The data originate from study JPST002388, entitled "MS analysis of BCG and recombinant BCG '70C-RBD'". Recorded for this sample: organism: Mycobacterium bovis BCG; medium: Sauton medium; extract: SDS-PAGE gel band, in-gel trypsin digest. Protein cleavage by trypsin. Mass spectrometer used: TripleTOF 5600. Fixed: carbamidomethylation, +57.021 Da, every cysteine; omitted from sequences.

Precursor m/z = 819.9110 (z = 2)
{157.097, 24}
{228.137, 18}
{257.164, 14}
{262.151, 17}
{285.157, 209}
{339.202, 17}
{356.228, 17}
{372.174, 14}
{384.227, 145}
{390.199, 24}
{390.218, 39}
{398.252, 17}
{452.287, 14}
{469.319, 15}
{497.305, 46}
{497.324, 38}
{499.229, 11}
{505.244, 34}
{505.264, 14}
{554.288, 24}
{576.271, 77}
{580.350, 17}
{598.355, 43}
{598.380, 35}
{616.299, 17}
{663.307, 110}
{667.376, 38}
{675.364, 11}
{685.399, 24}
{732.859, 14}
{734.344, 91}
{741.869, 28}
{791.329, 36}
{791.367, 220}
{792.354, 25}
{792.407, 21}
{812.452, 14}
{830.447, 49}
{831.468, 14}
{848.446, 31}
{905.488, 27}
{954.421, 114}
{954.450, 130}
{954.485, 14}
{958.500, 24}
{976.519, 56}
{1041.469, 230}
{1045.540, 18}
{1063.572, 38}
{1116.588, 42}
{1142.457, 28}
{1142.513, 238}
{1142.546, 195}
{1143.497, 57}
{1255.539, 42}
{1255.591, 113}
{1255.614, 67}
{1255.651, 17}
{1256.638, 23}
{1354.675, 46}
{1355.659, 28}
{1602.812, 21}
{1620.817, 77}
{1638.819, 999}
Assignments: 262.151 -> y2+ +SR; 505.244 -> y4+ +DQ; 576.271 -> y5+ +A; 663.307 -> y6+ +S; 734.344 -> y7+ +A; 791.367 -> y8+ +G; 954.421 -> y9+ +Y; 1041.469 -> y10+ +S; 1142.513 -> y11+ +T; 1255.591 -> y12+ +I; 1354.675 -> y13+ +V; 741.869 -> y14++ +Q; 157.097 -> b2+ +GV; 285.157 -> b3+ +Q; 384.227 -> b4+ +V; 497.305 -> b5+ +I; 598.355 -> b6+ +T; 685.399 -> b7+ +S; 848.446 -> b8+ +Y; 905.488 -> b9+ +G; 976.519 -> b10+ +A; 732.859 -> y14-H2O++; 580.350 -> b6-H2O+; 667.376 -> b7-H2O+; 830.447 -> b8-H2O+; 958.500 -> b10-H2O+; 1045.540 -> b11-H2O+; 1116.588 -> b12-H2O+; 257.164 -> a3+; 356.228 -> a4+; 469.319 -> a5+; 1638.819 -> precursor+; 228.137 -> internal VQ
Top hit: GVQVITSYGASADQSR, firm, 99%
Mods: none
Chemical formula: C68H111N21O26
Theoretical neutral mass: 1637.8009 Da
Mass error: +4.0 ppm
Explained intensity: 74%
Backbone bonds with an ion: 12 of 15
Precursor neutral mass: 1637.807 Da